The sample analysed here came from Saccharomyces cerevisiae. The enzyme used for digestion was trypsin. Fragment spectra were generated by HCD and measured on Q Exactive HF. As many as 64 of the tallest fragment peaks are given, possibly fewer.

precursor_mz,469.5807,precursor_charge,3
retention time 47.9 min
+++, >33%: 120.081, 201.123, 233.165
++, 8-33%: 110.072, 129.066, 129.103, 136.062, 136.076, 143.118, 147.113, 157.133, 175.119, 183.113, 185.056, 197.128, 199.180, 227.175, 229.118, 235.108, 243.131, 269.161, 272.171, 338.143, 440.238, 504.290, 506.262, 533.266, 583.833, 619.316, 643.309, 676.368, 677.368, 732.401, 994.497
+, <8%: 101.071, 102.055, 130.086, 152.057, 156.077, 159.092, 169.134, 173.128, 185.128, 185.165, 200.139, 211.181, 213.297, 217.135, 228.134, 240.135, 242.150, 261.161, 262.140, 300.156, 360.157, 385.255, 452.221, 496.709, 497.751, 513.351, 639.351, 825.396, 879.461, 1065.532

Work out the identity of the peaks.
175.119: y1 +R; 504.290: y4 +SNK; 619.316: y5 +D; 732.401: y6 +I; 879.461: y7 +F; 440.238: y7^2; 994.497: y8 +D; 497.751: y8^2; 1065.532: y9 +A; 533.266: y9^2; 229.118: b2 +LD; 201.123: a2; 300.156: DLA internal; 120.081: imm F

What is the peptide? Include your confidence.
1) LDLADFIDSNKR (0.99)

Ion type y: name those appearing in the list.
y1, y4, y5, y6, y7, y8 and y9.

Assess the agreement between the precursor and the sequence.
From the calculated m/z, 469.5807, an error of +0.1 ppm follows.

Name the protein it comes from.
Ribosome assembly protein RSM22, mitochondrial (RSM22, P36056), residues 27 to 38.

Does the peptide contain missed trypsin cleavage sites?
Uncut after K11; total 1.